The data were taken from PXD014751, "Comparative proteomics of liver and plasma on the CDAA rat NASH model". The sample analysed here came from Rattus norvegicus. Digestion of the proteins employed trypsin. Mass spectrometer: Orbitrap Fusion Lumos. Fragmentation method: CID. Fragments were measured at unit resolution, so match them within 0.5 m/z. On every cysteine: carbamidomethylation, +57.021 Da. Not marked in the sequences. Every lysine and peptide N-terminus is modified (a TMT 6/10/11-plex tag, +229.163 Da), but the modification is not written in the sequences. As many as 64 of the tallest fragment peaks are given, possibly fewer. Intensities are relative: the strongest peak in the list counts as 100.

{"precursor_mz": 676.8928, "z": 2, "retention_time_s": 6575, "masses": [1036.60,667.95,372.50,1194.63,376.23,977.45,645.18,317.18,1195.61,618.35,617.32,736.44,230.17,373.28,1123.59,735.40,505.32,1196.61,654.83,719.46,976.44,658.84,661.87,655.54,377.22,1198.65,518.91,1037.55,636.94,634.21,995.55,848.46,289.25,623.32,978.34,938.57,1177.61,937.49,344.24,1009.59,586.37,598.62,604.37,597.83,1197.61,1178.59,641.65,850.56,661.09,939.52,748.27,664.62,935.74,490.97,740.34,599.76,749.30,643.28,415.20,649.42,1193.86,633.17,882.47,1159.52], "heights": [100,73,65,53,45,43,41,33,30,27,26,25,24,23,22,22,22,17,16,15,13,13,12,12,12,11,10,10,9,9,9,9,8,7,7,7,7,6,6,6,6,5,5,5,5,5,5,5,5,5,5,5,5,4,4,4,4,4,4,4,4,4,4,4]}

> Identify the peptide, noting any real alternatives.
1. SPGYTIEK: 99%

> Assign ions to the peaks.
a(1)+ = 289.25, b(1)+ = 317.18, y(1)+ = 376.23, y(1)+ iso1 = 377.22, y(2)+ = 505.32, y(7)++ = 518.91, y(3)+ = 618.35, b(4)+ = 634.21, p-H2O++ = 667.95, y(4)+ = 719.46, b(5)+ = 735.40, b(6)+ = 848.46, y(5)+ = 882.47, b(7)+ = 977.45, b(7)+ iso1 = 978.34, y(7)+ = 1036.60, y(7)+ iso1 = 1037.55